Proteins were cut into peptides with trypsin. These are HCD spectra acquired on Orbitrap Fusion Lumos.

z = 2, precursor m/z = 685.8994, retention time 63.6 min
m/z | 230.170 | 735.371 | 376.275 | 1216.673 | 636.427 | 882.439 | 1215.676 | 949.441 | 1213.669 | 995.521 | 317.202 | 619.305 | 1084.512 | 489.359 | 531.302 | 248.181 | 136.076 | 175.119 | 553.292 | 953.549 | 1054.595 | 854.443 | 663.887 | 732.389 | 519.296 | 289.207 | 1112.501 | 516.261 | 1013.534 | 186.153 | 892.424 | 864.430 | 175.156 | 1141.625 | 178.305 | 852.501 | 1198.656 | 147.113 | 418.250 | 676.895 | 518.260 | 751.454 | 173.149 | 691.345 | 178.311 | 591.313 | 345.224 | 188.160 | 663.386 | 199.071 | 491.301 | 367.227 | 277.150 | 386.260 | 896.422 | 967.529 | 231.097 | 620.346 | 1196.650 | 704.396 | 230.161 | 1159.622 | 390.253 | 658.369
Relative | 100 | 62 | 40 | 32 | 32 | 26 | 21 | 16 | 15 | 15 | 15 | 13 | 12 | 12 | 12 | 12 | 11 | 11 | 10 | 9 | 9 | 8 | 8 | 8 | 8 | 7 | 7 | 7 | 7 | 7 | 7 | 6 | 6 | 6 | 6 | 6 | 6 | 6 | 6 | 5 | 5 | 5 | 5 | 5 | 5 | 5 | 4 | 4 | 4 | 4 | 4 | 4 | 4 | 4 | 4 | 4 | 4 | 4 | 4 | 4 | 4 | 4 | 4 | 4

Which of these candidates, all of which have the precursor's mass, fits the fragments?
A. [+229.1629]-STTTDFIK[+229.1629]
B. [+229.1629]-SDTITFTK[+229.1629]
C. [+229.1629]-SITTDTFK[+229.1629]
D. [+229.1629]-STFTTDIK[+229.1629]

Chosen: A ([+229.1629]-STTTDFIK[+229.1629]). A count of matched b and y ions gives 14 for A, 4 for B, 4 for C and 8 for D.

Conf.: confident, 99%
Peak assignments:
230.170  intact tag
289.207  a1
317.202  b1
367.227  y4-H2O 2+
376.275  y1
390.253  a2
418.250  b2
489.359  y2
491.301  a3
519.296  b3
620.346  b4
636.427  y3
676.895  precursor-H2O 2+
735.371  b5
751.454  y4
852.501  y5
854.443  a6
864.430  b6-H2O
882.439  b6
953.549  y6
967.529  a7
995.521  b7
1054.595  y7